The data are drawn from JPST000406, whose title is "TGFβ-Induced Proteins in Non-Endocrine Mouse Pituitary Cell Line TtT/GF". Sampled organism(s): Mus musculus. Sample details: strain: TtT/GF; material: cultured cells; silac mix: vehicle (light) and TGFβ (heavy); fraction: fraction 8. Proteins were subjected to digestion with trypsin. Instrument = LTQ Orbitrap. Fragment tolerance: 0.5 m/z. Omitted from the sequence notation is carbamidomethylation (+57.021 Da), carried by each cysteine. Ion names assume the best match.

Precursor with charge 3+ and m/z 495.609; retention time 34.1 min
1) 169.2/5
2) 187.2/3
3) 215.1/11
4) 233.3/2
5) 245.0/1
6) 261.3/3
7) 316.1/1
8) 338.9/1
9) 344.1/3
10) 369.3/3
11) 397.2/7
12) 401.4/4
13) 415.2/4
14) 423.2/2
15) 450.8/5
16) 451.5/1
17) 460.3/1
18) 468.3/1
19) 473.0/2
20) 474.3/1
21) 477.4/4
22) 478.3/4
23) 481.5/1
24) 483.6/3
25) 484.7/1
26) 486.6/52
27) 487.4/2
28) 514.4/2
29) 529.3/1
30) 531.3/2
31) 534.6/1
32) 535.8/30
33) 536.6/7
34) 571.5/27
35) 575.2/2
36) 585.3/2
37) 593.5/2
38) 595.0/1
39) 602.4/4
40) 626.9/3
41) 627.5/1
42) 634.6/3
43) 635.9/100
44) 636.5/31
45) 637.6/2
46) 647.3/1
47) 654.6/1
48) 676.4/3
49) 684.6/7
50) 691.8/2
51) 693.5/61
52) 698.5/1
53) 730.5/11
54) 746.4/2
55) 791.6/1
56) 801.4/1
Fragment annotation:
y_7++: 401.4
y_8++: 450.8
y_9++: 486.6
y_10++: 535.8
y_11++: 571.5
y_12++: 635.9
y_13++: 693.5
b_2: 215.1
b_3: 344.1
b_4: 415.2
y_12-H2O++: 626.9
b_4-H2O: 397.2
a_2: 187.2
Call: VDEAVAVLQAHQAK[Label:13C(6)] (0.99)
Calculated monoisotopic mass: 1483.8090 Da; Backbone bonds with an ion: 7 of 13; From protein: Polyadenylate-binding protein 1 (Pabpc1, P29341); Position in protein: 607-620; Organism: Mus musculus; Neutral mass: 1483.805 Da